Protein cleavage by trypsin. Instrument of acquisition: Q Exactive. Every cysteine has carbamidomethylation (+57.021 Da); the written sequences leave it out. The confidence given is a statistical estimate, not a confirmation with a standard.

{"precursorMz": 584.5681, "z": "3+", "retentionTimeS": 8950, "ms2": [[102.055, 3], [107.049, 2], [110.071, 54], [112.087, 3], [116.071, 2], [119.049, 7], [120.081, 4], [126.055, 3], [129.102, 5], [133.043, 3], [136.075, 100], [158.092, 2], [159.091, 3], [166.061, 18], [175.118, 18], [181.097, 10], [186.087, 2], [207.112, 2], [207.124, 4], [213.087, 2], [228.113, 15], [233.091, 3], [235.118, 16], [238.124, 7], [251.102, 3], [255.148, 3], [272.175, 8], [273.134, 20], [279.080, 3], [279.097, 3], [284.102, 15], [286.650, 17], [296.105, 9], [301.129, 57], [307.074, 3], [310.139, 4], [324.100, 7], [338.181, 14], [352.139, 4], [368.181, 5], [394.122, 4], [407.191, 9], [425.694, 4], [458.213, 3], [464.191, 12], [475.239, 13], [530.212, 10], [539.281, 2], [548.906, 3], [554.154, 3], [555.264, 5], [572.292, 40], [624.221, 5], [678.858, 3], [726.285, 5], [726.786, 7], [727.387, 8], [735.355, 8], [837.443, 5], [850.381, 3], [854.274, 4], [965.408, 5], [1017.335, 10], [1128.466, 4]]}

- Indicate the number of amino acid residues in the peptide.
  It contains 12 residues.

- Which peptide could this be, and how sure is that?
  YHYCYDDYPHYR
Reliability: 99%

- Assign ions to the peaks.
  175.118 → y1 +R
338.181 → y2 +Y
475.239 → y3 +H
238.124 → y3^2+
572.292 → y4 +P
286.650 → y4^2+
735.355 → y5 +Y
368.181 → y5^2+
850.381 → y6 +D
425.694 → y6^2+
965.408 → y7 +D
1128.466 → y8 +Y
726.285 → y10^2+ +YC
530.212 → y11^3+ +H
301.129 → b2 +YH
464.191 → b3 +Y
624.221 → b4 +C
1017.335 → b7 +YDD
158.092 → y1-NH3
458.213 → y3-NH3
555.264 → y4-NH3
273.134 → a2
207.124 → internal PH-CO
235.118 → internal PH
251.102 → internal YD-CO
279.097 → internal YD
296.105 → internal YC-CO
324.100 → internal YC
394.122 → internal YDD
554.154 → internal CYDD
110.071 → immonium H
112.087 → immonium R-NH3
133.043 → immonium C(cam)
136.075 → immonium Y
726.786 → y10^2+ isotope